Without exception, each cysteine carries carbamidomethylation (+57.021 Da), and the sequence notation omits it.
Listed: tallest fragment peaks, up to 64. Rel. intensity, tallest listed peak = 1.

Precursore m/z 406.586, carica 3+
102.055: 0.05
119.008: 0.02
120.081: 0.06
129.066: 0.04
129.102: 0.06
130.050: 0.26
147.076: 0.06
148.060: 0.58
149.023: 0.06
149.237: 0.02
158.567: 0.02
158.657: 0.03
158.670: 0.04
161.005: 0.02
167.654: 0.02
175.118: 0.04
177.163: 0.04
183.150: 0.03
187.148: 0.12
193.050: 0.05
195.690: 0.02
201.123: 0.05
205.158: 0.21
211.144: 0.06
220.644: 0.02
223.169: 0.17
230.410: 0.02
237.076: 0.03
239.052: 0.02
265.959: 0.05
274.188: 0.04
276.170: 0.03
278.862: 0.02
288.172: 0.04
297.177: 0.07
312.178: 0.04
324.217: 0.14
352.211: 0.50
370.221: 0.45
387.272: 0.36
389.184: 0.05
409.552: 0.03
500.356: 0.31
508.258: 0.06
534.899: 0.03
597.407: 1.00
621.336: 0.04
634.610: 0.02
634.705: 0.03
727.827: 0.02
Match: FKMTIPLLVR
Conf.: 99%
Lower-ranked matches: nothing close
Modified residues: none | Chemical formula: C58H100N14O12S | Monoisotopic mass: 1216.7366 Da | Intensity explained: 35% | Bonds covered: 7 of 9 | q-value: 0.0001 | Source protein: Lon protease homolog 2, peroxisomal (LONP2, Q86WA8) | Position in protein: 211-220 | Neutral mass: 1216.736 Da
Peaks accounted for: 175.118 [y1], 274.188 [y2], 387.272 [y3], 500.356 [y4], 597.407 [y5], 276.170 [b2], 508.258 [b4], 621.336 [b5], 120.081 [Imm-F]

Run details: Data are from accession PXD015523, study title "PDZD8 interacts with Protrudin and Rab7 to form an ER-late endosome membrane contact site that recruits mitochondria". Sample: Homo sapiens. The study identifies interaction partners of the ER protein PDZD8 and of Protrudin (ZFYVE27) to characterise an ER–late endosome membrane contact site. Endogenous proteins were immunoprecipitated from crosslinked HCT116 cells with anti-PDZD8 or anti-Protrudin antibodies, or without antibody as control, in three biological replicates each, and analysed by label-free mass spectrometry. Recorded for this sample: strain: HCT116; material: cells; treatment: DSP crosslinking; extract: immunoprecipitation, on-bead tryptic digest. The proteins were cleaved with trypsin. Acquisition was done on Q Exactive Plus. Fragment peaks have been charge-reduced to 1+ wherever their charge could be determined.